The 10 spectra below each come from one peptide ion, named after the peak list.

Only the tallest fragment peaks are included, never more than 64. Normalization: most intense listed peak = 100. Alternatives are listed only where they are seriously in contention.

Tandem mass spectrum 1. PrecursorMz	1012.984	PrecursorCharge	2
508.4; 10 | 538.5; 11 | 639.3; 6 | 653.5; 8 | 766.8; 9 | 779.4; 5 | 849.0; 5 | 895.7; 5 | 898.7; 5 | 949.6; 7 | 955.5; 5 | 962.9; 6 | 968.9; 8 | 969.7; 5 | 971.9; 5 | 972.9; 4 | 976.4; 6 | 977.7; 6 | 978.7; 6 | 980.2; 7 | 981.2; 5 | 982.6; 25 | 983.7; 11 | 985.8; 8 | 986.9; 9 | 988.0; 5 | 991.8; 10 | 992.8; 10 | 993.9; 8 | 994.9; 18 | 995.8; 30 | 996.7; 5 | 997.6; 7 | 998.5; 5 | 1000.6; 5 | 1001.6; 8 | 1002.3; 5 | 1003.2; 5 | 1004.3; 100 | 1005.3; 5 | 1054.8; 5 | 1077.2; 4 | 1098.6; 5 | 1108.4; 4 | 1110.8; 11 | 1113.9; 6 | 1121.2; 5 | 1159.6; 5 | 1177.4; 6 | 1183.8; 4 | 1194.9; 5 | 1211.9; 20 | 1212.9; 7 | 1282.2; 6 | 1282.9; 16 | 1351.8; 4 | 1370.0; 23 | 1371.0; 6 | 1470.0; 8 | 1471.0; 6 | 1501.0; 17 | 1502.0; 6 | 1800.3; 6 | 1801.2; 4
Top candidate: QPGLEMSATQSELDLSYR (prob. 0.99)
Annotated peaks: {"prec-H2O²⁺": 1004.3, "y8": 982.6, "y12": 1370.0, "y10": 1211.9, "y13": 1501.0, "y11": 1282.9, "y9": 1110.8, "y8+i": 983.7, "y4": 538.5, "b5-NH3": 508.4, "y6": 766.8, "b14-H2O": 1470.0, "y5": 653.5, "y10+i": 1212.9, "y12+i": 1371.0, "y16": 1800.3, "b11-NH3": 1113.9, "y13+i": 1502.0, "b9-NH3": 898.7, "y10-NH3": 1194.9, "y7": 895.7, "y12-H2O": 1351.8, "y16+i": 1801.2}

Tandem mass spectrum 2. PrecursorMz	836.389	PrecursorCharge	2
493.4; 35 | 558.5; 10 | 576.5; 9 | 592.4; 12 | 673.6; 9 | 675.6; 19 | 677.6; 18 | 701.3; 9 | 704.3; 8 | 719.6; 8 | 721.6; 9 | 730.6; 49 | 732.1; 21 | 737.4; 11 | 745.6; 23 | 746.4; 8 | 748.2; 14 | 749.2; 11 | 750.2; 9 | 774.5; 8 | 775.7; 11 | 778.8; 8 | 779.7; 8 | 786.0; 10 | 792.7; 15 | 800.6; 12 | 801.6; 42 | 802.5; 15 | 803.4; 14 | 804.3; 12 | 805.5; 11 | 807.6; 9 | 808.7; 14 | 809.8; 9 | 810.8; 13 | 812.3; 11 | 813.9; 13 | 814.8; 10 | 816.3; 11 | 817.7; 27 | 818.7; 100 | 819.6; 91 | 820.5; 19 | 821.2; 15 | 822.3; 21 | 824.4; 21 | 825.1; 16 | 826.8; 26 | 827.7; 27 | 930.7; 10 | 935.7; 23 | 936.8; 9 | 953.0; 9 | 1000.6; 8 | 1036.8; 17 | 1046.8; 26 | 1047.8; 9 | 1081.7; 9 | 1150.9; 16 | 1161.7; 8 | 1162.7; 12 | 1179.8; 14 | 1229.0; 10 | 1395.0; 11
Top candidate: YNDENTVPFVTMNK (prob. 0.90)
Annotated peaks: {"b7-H2O or y7-H2O": 818.7, "y4": 493.4, "prec-H2O²⁺": 827.7, "y8": 935.7, "y9": 1036.8, "y10": 1150.9, "b10": 1179.8, "y5": 592.4, "b10-NH3": 1162.7, "y12": 1395.0, "b6": 737.4, "y8+i": 936.8, "b10-H2O": 1161.7, "b6-H2O": 719.6}

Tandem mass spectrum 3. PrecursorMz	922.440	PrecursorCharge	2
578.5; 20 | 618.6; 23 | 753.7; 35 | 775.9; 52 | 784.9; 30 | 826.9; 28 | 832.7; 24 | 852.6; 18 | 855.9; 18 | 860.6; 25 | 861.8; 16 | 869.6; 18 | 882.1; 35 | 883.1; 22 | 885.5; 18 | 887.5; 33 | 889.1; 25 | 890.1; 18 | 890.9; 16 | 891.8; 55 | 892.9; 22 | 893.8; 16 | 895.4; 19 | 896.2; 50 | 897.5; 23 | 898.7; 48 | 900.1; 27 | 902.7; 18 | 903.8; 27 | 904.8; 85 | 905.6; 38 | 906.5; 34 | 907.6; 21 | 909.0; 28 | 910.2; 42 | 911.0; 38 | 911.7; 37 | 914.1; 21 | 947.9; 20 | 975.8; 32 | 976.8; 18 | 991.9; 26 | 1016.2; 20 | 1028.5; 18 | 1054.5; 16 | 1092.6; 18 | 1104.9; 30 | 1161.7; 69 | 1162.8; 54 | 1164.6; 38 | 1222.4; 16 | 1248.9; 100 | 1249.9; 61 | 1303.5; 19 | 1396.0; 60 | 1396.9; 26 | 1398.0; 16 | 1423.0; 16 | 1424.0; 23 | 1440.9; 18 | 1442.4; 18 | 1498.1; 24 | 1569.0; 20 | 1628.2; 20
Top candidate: YLATFSGEDNQTLGEAK (prob. 0.99)
Annotated peaks: {"y12": 1248.9, "y11": 1161.7, "y12+i": 1249.9, "y13": 1396.0, "y11+i": 1162.8, "y9": 975.8, "y15²⁺": 784.9, "y10": 1104.9, "y13+i": 1396.9, "y8": 860.6, "b14": 1498.1, "y6": 618.6, "b13-NH3": 1424.0, "b5-H2O": 578.5, "y9+i": 976.8, "b8": 869.6, "b13": 1440.9, "b13-H2O": 1423.0}

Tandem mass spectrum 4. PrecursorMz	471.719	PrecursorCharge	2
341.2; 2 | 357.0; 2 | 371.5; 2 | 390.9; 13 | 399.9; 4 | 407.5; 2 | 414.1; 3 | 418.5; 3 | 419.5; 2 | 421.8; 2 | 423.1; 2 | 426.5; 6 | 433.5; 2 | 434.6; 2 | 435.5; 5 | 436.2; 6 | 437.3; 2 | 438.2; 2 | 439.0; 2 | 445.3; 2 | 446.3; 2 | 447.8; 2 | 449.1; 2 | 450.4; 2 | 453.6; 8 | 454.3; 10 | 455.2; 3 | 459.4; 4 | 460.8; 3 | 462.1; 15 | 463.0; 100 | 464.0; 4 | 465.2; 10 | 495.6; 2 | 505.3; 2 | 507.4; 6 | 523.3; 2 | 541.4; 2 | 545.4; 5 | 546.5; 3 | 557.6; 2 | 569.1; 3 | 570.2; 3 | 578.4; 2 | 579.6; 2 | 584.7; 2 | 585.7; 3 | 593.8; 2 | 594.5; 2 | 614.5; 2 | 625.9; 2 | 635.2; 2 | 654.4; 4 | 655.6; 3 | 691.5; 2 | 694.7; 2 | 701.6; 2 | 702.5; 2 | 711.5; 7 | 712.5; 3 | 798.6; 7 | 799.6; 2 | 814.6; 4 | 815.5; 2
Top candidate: SGSGFSWSK (prob. 0.99)
Annotated peaks: {"prec-H2O²⁺": 463.0, "y7-H2O²⁺": 390.9, "y7": 798.6, "y6": 711.5, "b5": 436.2, "y4": 507.4, "y5": 654.4, "y6+i": 712.5, "y7+i": 799.6, "b6-H2O": 505.3, "b6": 523.3, "b5+i": 437.3}

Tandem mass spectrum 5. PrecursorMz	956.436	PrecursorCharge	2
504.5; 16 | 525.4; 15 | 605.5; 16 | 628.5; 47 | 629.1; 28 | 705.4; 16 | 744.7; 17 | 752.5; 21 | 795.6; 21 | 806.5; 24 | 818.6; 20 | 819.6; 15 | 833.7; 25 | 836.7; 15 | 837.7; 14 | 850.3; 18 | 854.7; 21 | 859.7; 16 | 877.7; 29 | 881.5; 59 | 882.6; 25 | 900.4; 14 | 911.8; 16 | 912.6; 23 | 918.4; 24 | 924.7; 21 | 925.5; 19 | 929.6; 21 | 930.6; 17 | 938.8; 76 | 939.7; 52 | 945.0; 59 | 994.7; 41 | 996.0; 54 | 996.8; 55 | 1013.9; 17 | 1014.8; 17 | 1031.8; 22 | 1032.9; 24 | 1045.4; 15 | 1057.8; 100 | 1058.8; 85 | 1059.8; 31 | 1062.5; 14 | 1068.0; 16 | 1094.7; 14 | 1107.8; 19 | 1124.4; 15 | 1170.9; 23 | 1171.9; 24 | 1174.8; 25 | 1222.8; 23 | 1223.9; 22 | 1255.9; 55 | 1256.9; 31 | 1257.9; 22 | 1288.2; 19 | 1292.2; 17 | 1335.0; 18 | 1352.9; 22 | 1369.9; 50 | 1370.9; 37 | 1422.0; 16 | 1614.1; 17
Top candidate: NVETVFDLLEM[Oxidation]EDGER (prob. 0.99)
Annotated peaks: {"y7": 881.5, "y11": 1369.9, "y8": 994.7, "y11+i": 1370.9, "y7+i": 882.6, "y10": 1222.8, "y10+i": 1223.9, "b9": 1031.8, "y6": 752.5, "y9": 1107.8, "y14²⁺": 850.3, "b9-NH3": 1014.8, "b9-H2O": 1013.9, "y5": 605.5, "b5-H2O": 525.4}

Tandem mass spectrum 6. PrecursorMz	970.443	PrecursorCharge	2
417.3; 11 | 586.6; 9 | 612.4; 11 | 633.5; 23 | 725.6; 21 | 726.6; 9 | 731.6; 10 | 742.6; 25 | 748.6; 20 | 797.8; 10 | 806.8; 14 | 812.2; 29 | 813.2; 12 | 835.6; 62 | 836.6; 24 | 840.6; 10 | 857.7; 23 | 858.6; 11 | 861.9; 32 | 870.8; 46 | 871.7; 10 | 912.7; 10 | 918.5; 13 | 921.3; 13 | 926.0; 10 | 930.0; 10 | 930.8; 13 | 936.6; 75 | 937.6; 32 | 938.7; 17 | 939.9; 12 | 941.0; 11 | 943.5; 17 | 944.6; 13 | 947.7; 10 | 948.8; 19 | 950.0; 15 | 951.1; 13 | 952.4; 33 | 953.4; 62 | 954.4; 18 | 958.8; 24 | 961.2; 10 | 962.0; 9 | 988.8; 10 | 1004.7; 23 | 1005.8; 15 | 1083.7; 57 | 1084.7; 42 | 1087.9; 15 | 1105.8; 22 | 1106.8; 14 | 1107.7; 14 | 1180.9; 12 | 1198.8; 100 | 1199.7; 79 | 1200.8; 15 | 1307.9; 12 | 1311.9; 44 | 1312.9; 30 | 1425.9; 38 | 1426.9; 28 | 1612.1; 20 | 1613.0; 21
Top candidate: VTQWNLDFTSDSEQGGR (prob. 0.99)
Annotated peaks: {"y11": 1198.8, "y11+i": 1199.7, "y9": 936.6, "y8": 835.6, "y10": 1083.7, "y15²⁺": 870.8, "y12": 1311.9, "y10+i": 1084.7, "y13": 1425.9, "y9+i": 937.6, "y12+i": 1312.9, "y13+i": 1426.9, "b6": 742.6, "y8+i": 836.6, "b7": 857.7, "b8": 1004.7, "y6": 633.5, "b9": 1105.8, "b6-NH3": 725.6, "y7": 748.6, "b8+i": 1005.8, "y14²⁺": 806.8, "b9+i": 1106.8, "y16²⁺": 921.3, "b11": 1307.9, "y4": 417.3, "b7+i": 858.6, "b7-NH3": 840.6, "b6-NH3+i": 726.6}

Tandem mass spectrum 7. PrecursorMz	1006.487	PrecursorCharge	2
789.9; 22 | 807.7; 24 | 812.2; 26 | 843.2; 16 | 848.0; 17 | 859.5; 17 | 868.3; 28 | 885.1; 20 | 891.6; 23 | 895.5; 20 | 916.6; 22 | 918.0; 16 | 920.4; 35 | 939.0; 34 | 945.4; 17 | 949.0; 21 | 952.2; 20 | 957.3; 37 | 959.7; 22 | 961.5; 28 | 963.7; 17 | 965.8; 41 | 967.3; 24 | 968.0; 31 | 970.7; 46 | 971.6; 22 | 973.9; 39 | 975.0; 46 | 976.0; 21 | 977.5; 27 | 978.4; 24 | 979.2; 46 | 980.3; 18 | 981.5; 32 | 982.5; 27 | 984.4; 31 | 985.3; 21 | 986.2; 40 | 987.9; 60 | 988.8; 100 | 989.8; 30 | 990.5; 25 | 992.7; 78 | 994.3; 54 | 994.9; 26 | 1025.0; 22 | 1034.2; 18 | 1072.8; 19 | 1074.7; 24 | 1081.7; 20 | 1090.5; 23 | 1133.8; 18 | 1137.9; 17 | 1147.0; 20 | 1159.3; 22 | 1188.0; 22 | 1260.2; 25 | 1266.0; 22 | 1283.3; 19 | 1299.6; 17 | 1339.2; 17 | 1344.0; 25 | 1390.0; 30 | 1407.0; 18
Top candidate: EYNAQSADNVIAIM[Oxidation]LDTK (prob. 0.90)
Annotated peaks: {"y8": 920.4, "y10": 1133.8}

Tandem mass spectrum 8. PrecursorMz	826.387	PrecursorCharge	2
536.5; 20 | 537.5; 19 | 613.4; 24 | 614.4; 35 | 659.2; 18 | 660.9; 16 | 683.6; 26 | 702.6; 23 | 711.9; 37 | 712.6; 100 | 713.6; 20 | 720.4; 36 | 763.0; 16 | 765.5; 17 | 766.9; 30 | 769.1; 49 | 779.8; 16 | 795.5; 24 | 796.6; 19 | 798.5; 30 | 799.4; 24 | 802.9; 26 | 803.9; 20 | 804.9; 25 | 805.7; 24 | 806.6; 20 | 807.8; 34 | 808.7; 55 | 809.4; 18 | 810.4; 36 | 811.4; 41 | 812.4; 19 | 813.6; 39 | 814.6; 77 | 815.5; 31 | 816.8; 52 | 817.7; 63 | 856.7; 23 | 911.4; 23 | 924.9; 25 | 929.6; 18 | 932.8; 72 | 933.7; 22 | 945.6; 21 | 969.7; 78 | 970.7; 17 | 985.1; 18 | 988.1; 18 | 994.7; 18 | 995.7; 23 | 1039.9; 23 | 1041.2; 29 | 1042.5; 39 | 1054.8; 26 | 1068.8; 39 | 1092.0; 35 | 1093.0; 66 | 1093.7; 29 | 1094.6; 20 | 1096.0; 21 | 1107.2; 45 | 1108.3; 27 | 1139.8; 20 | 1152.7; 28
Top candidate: DTDDHVLELYEFR (prob. 0.90)
Annotated peaks: {"y7": 969.7, "prec-H2O²⁺": 817.7, "y12²⁺": 769.1, "y8": 1068.8, "y4": 614.4, "b6": 683.6, "y6": 856.7, "y7+i": 970.7}

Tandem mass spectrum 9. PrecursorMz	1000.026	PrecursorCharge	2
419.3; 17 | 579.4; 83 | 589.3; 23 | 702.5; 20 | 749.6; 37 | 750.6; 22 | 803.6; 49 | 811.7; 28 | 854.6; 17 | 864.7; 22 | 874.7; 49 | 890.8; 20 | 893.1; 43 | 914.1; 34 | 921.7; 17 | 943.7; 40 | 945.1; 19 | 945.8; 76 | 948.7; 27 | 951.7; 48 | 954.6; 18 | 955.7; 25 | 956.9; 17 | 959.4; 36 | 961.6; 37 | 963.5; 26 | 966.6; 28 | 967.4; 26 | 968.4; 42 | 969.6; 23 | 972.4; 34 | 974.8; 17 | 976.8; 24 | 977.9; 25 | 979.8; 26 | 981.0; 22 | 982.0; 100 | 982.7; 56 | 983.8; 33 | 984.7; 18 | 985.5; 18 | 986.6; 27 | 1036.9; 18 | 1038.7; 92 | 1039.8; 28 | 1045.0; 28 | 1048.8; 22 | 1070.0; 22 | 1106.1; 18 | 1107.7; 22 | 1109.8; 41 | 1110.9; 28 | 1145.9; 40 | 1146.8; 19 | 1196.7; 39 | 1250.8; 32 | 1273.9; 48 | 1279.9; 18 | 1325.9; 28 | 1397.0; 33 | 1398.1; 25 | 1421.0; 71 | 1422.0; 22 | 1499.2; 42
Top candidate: ITTAGGPQGATVAATLAVDER (prob. 0.99)
Annotated peaks: {"y9": 945.8, "y7": 803.6, "y8": 874.7, "y13": 1273.9, "y19²⁺": 893.1, "y11": 1145.9, "y20²⁺": 943.7, "b14": 1196.7, "b11": 955.7, "b13-H2O": 1107.7, "y6": 702.5, "y11+i": 1146.8, "b15-H2O": 1279.9, "b10": 854.6, "b11+i": 956.9, "y3": 419.3}

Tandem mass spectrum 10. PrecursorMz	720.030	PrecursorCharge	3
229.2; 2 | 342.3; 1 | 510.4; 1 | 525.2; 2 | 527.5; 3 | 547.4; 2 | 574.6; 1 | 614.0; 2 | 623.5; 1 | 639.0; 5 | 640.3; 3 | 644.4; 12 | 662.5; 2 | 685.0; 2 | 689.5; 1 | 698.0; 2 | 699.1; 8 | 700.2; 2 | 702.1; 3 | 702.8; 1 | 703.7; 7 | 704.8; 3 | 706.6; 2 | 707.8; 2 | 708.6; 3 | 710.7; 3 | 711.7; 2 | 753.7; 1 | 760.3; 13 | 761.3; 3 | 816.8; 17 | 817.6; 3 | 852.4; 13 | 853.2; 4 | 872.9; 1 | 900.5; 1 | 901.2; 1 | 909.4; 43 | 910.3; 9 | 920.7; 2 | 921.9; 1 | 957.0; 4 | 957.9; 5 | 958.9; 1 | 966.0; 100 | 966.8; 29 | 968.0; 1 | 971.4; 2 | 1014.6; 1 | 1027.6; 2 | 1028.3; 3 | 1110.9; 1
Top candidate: DILNALIEEVKEEDGDVEK (prob. 0.99)
Annotated peaks: {"y17²⁺": 966.0, "y16²⁺": 909.4, "y14²⁺": 816.8, "y15²⁺": 852.4, "y13²⁺": 760.3, "y6-H2O or y17³⁺": 644.4, "y12²⁺": 703.7, "y11²⁺": 639.0, "b5": 527.5, "b6": 640.3, "b2": 229.2}

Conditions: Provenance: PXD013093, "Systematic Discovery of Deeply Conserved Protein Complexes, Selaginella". The sample derives from Selaginella moellendorffii. Proteolytic enzyme: trypsin. The data come from Orbitrap Fusion Lumos. Low-resolution MS/MS; allow 0.5 m/z on fragment masses.